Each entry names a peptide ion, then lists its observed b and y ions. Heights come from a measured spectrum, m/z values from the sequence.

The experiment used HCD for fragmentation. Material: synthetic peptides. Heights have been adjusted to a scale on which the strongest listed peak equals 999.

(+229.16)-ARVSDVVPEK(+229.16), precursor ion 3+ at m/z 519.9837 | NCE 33
301.689	533 y3^2
376.276	200 y1
379.722	999 b5^2
429.256	333 b6^2
478.790	533 b7^2
505.318	133 y2
602.371	666 y3

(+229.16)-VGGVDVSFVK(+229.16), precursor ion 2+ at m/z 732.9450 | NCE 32
329.239	579 b1
376.276	789 y1
386.260	160 b2
443.282	190 b3
475.344	240 y2
542.350	190 b4
622.413	160 y3
657.377	999 b5
709.445	410 y4
756.445	260 b6
808.513	639 y5
843.477	210 b7
923.540	250 y6
990.546	290 b8
1022.608	80 y7
1079.630	100 y8
1089.614	270 b9
1136.651	589 y9

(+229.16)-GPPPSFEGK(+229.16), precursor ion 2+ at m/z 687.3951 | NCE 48
287.192	999 b1
376.276	140 y1
384.244	280 b2
433.297	340 y2
447.250	30 y6^2
495.777	60 y7^2
562.340	120 y3
665.382	20 b5
709.408	80 y4
796.440	80 y5
812.450	10 b6
893.493	140 y6
990.546	110 y7
1087.599	30 y8

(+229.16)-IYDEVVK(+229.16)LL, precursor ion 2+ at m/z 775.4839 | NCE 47
343.254	779 b1
506.318	230 b2
602.444	220 y3
621.345	999 b3
653.395	20 b7^2
701.512	110 y4
750.387	859 b4
800.581	30 y5
849.456	320 b5
929.623	20 y6
948.524	110 b6
1207.714	30 y8

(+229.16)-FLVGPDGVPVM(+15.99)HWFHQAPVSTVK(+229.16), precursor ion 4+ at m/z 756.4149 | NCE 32
376.276	500 y1
377.239	70 b1
430.276	509 y6^2
465.795	100 y7^2
475.344	330 y2
490.323	240 b2
576.392	320 y3
589.391	599 b3
598.353	60 y9^2
646.413	480 b4
655.673	100 b15^3
663.424	989 y4
670.359	220 y15^3
671.888	30 y10^2
698.359	190 b16^3
722.038	360 b17^3
747.902	80 b12^2
762.492	200 y5
764.927	40 y11^2
787.412	80 b19^3
833.457	80 y12^2
840.942	60 b13^2
858.492	240 b6
859.545	999 y6
906.974	50 y13^2
914.476	70 b14^2
915.514	869 b7
930.582	190 y7
956.509	60 y14^2
983.006	120 b15^2
1005.035	689 y15^2
1014.582	579 b8
1047.035	70 b16^2
1058.641	40 y8
1082.554	160 b17^2
1195.700	50 y9

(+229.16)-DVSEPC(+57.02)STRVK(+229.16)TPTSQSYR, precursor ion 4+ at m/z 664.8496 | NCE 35
175.119	421 y1
345.197	263 b1
444.266	210 b2
531.298	263 b3
606.998	53 b12^3
631.306	53 b9^2
640.305	53 y5
648.859	105 y9^2
660.340	999 b4
666.353	841 y15^3
698.393	105 y10^2
744.728	105 b16^3
771.400	105 y18^3
773.739	105 b17^3
828.093	105 b18^3
838.405	158 y7
999.025	105 y15^2

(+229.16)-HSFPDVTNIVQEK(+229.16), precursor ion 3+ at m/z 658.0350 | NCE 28
317.192	70 y3^2
366.726	100 y4^2
367.229	50 b1
376.276	290 y1
407.208	160 b5^2
423.268	20 y5^2
454.261	20 b2
456.742	220 b6^2
480.290	10 y6^2
505.318	450 y2
507.266	210 b7^2
530.814	10 y7^2
564.288	999 b8^2
601.330	200 b3
620.830	969 b9^2
633.377	939 y3
670.364	110 b10^2
686.388	10 y10^2
732.445	689 y4
734.393	40 b11^2
798.915	30 b12^2
813.409	80 b5
845.529	70 y5
912.478	90 b6
959.572	50 y6
1013.525	50 b7
1060.620	20 y7
1127.568	100 b8
1240.652	70 b9
1339.721	30 b10

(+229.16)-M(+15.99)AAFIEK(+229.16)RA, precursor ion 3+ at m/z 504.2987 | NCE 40
246.156	46 y2
302.211	999 y3^2
366.732	35 y4^2
377.206	46 b1
423.274	35 y5^2
448.243	81 b2
496.808	116 y6^2
519.280	128 b3
532.327	360 y7^2
567.845	906 y8^2
633.370	46 b7^2
666.348	93 b4
732.457	46 y4
992.609	35 y6

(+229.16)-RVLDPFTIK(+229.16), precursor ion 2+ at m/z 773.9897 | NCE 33
376.276	160 y1
386.271	50 b1
485.340	10 b2
489.360	50 y2
590.407	40 y3
598.424	30 b3
713.451	999 b4
737.476	20 y4
834.529	799 y5
949.556	10 y6
1161.708	20 y8
1171.704	20 b8

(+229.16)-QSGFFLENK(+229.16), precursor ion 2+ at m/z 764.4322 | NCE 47
358.229	999 b1
376.276	490 y1
445.261	440 b2
490.319	430 y2
502.282	849 b3
619.361	230 y3
649.351	899 b4
732.445	140 y4
796.419	480 b5
879.514	70 y5
909.503	90 b6
1038.546	50 b7
1083.604	30 y7
1170.636	30 y8

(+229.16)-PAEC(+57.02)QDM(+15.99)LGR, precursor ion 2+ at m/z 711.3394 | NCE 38
175.119	999 y1
232.140	159 y2
327.223	29 b1
345.224	101 y3
398.260	333 b2
492.260	290 y4
527.303	637 b3
687.333	261 b4
815.392	130 b5
930.419	970 b6
1077.454	72 b7

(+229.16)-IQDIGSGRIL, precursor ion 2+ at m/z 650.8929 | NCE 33
343.254	285 b1
528.804	571 b8^2
585.346	285 b9^2
586.340	999 b3
602.362	143 y6
699.424	143 b4
715.446	856 y7
958.532	285 y9

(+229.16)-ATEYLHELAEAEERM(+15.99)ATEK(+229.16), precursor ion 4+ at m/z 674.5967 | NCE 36
301.207	62 b1
376.276	312 y1
402.255	31 b2
472.756	562 b6^2
505.318	94 y2
531.298	312 b3
537.277	749 b7^2
555.295	94 y7^2
593.819	187 b8^2
606.366	94 y3
629.337	125 b9^2
630.314	125 y14^3
655.335	94 y9^2
677.403	94 y4
693.859	125 b10^2
694.361	780 b4
719.856	156 y10^2
729.377	62 b11^2
755.374	281 y11^2
793.899	62 b12^2
807.445	999 b5
811.917	343 y12^2
876.438	281 y13^2
944.504	62 b6
944.967	94 y14^2

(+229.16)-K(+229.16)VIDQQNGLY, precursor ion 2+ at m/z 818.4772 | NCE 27
295.165	10 y2
521.837	40 b5^2
585.866	160 b6^2
587.428	50 b1
594.288	20 y5
642.887	340 b7^2
671.398	879 b8^2
686.497	40 b2
722.347	40 y6
727.940	999 b9^2
799.581	70 b3
914.608	200 b4
1042.666	60 b5
1170.725	70 b6
1284.768	20 b7
1341.789	20 b8